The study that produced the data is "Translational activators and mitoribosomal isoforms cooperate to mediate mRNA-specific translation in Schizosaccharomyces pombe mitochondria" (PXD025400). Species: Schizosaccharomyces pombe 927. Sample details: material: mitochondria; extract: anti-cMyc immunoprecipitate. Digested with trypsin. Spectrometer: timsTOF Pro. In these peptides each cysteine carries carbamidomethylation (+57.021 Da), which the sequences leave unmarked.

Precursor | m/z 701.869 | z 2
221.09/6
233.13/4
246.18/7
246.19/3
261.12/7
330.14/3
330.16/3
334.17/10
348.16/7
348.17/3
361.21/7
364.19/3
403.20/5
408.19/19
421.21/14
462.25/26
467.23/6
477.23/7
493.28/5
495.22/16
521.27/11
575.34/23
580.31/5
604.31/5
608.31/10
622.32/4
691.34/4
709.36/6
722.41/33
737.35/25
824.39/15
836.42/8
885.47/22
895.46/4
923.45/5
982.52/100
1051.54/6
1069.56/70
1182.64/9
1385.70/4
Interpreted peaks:
- y2 +VK, 246.18
- y3 +D, 361.21
- y4 +T, 462.25
- y5 +I, 575.34
- y6 +F, 722.41
- y7 +Y, 885.47
- y8 +P, 982.52
- y9 +S, 1069.56
- y10 +I, 1182.64
- b2 +GY, 221.09
- b3 +I, 334.17
- b4 +S, 421.21
- y9-H2O, 1051.54
- b4-H2O, 403.20
- internal PY-CO, 233.13
- internal PY, 261.12
- internal SPY-H2O, 330.14
- internal SPY, 348.16
- internal YIS, 364.19
- internal PYF, 408.19
- internal FITD, 477.23
- internal SPYF, 495.22
- internal PYFI, 521.27
- internal PYFIT, 622.32
- internal PYFITD, 737.35
Call: GYISPYFITDVK (confidence 99%)
Modifications: none | Formula: C68H99N13O19 | Calculated mass: 1401.7180 Da | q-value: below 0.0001 | From protein: Heat shock protein 60, mitochondrial (hsp60, Q09864) | Position in protein: 229-240 | Species: Schizosaccharomyces pombe | Precursor neutral mass: 1401.723 Da